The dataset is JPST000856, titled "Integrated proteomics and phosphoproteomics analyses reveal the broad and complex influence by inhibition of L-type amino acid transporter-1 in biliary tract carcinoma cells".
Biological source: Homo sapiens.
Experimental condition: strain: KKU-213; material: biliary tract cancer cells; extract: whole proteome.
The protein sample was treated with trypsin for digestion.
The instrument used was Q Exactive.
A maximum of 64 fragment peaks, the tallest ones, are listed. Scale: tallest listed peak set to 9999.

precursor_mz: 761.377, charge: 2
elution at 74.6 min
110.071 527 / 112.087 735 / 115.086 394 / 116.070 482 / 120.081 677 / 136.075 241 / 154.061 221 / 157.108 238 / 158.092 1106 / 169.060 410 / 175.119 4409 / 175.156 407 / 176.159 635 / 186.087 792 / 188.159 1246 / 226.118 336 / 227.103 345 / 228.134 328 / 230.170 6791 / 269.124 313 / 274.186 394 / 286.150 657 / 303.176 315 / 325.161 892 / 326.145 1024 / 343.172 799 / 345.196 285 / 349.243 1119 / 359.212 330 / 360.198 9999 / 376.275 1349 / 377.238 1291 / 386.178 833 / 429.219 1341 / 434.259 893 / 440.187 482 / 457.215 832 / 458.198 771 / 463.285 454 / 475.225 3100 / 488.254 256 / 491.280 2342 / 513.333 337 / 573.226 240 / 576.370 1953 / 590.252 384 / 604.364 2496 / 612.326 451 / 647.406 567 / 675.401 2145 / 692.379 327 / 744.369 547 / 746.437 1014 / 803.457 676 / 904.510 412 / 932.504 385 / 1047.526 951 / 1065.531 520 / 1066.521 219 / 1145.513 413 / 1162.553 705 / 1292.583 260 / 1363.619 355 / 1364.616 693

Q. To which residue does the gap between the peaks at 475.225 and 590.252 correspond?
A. Gap 115.027: aspartate (D), residue mass 115.027.

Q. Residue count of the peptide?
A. Residues: 13.

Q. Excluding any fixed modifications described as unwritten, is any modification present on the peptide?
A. Reportable modification: yes; a TMT 6/10/11-plex tag on the N-terminus and deamidation on N10.

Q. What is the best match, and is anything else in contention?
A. [TMT6plex]-FGGLAAGEDN[Deamidated]GQR 99%

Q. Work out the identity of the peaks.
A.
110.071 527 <unknown> / 112.087 735 <immonium R-NH3> / 115.086 394 <unknown> / 116.070 482 <unknown> / 120.081 677 <immonium F> / 136.075 241 <unknown> / 154.061 221 <unknown> / 157.108 238 <y1-H2O> / 158.092 1106 <y1-NH3> / 169.060 410 <unknown> / 175.119 4409 <y1> / 175.156 407 <unknown> / 176.159 635 <unknown> / 186.087 792 <int(GQ)> / 188.159 1246 <unknown> / 226.118 336 <unknown> / 227.103 345 <unknown> / 228.134 328 <int(GGL)> / 230.170 6791 <tag ion> / 269.124 313 <unknown> / 274.186 394 <unknown> / 286.150 657 <y2-NH3> / 303.176 315 <y2> / 325.161 892 <unknown> / 326.145 1024 <unknown> / 343.172 799 <y3-NH3> / 345.196 285 <unknown> / 349.243 1119 <a1> / 359.212 330 <unknown> / 360.198 9999 <y3> / 376.275 1349 <unknown> / 377.238 1291 <b1> / 386.178 833 <unknown> / 429.219 1341 <unknown> / 434.259 893 <b2> / 440.187 482 <unknown> / 457.215 832 <y4-H2O> / 458.198 771 <y4-NH3> / 463.285 454 <a3> / 475.225 3100 <y4> / 488.254 256 <unknown> / 491.280 2342 <b3> / 513.333 337 <unknown> / 573.226 240 <y5-NH3> / 576.370 1953 <a4> / 590.252 384 <y5> / 604.364 2496 <b4> / 612.326 451 <unknown> / 647.406 567 <a5> / 675.401 2145 <b5> / 692.379 327 <unknown> / 744.369 547 <unknown> / 746.437 1014 <b6> / 803.457 676 <b7> / 904.510 412 <a8> / 932.504 385 <b8> / 1047.526 951 <b9> / 1065.531 520 <unknown> / 1066.521 219 <unknown> / 1145.513 413 <y12> / 1162.553 705 <b10> / 1292.583 260 <unknown> / 1363.619 355 <unknown> / 1364.616 693 <unknown>

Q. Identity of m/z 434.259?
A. m/z 434.259 is labelled b2, which refers to the first 2 residues (FG), charge 1+.

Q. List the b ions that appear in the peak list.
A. b1, b2, b3, b4, b5, b6, b7, b8, b9 and b10.